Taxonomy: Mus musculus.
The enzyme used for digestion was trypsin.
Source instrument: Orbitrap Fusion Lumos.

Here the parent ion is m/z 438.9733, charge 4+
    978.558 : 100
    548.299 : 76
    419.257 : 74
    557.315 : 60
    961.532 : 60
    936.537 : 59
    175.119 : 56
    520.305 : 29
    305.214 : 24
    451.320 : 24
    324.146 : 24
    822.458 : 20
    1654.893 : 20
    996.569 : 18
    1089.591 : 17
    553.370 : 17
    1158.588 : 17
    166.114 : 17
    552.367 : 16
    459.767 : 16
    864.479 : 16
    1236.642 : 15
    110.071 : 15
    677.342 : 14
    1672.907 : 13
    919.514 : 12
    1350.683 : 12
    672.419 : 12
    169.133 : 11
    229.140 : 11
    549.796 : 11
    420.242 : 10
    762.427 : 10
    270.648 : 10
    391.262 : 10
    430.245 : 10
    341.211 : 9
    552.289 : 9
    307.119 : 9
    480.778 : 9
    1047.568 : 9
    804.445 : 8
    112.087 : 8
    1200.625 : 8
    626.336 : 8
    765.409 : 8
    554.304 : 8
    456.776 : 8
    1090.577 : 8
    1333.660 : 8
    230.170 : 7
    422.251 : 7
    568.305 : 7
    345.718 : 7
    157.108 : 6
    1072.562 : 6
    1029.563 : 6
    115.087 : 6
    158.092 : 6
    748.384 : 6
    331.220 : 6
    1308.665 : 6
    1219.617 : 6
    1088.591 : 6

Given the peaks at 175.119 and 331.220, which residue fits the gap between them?
Observed difference: 156.101. Matching residue: arginine (R). Residue mass: 156.101.

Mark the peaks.
imm(R-NH3) 112.09 | y1-H2O 157.11 | y1-NH3 158.09 | y2++ 166.11 | y1 175.12 | y4-NH3++ 270.65 | cleaved tag 305.21 | y2 331.22 | a1 391.26 | b1 419.26 | a2 520.31 | b2 548.30 | b7-H3PO4++ 549.80 | y9-H3PO4++ 554.30 | y4 557.32 | y5-H3PO4 626.34 | b3 677.34 | y8-H3PO4 978.56 | b6 1029.56 | y10-H3PO4 1236.64

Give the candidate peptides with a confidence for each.
1) [TMTpro]-NEEPVRS[Phospho]PERR | 99%

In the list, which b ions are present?
b1, b2, b3 and b6.

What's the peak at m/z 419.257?
The signal at m/z 419.257 corresponds to b1, namely the first residue (N), charge 1+.

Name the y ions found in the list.
y1, y2 and y4.